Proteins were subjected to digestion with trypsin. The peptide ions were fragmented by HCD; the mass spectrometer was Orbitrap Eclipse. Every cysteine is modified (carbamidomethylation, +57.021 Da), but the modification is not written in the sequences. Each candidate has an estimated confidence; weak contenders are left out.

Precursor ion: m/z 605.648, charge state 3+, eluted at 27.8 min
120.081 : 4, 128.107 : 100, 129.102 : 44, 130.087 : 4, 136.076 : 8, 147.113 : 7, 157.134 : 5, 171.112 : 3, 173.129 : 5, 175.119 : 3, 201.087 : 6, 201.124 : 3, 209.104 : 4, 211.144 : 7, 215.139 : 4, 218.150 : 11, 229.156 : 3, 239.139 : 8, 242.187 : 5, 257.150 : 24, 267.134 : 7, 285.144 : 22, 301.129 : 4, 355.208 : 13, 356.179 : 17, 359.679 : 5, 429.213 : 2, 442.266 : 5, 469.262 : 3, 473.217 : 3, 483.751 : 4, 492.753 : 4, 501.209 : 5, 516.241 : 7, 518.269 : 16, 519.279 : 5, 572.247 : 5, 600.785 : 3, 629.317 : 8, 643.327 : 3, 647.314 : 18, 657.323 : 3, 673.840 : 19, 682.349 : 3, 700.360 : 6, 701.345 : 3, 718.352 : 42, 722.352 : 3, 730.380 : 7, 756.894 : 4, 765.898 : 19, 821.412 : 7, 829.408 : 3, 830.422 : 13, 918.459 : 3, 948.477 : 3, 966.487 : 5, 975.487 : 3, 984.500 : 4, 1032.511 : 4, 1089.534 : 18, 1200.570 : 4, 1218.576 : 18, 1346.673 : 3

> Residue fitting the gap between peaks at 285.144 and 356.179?
Observed difference: 71.035. Matching residue: alanine (A). Residue mass: 71.037.

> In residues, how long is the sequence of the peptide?
The peptide has 17 residues.

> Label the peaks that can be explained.
y1 147.113, y2 218.150, y3 355.208, y4 518.269, y5 647.314, y6 718.352, y6++ 359.679, y8 918.459, y9 975.487, y10 1032.511, y11 1089.534, y12 1218.576, y13 1346.673, y13++ 673.840, y14++ 730.380, y15++ 765.898, y16++ 830.422, b2 285.144, b3 356.179, b4 469.262, b10 984.500, b10++ 492.753, y1-H2O 129.102, y1-NH3 130.087, y2-NH3 201.124, y12-H2O 1200.570, y12-H2O++ 600.785, y15-H2O++ 756.894, y16-H2O++ 821.412, b2-H2O 267.134, b10-H2O 966.487, b10-H2O++ 483.751, b14-NH3++ 722.352, a1 128.107, a2 257.150, internal-EA 201.087, internal-HA 209.104, internal-LK 242.187, internal-YH 301.129, internal-EALK 442.266, internal-AEYH 501.209, immonium Y 136.076

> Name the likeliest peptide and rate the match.
(+42.01)-LEALKEGGGSLAEYHAK, probable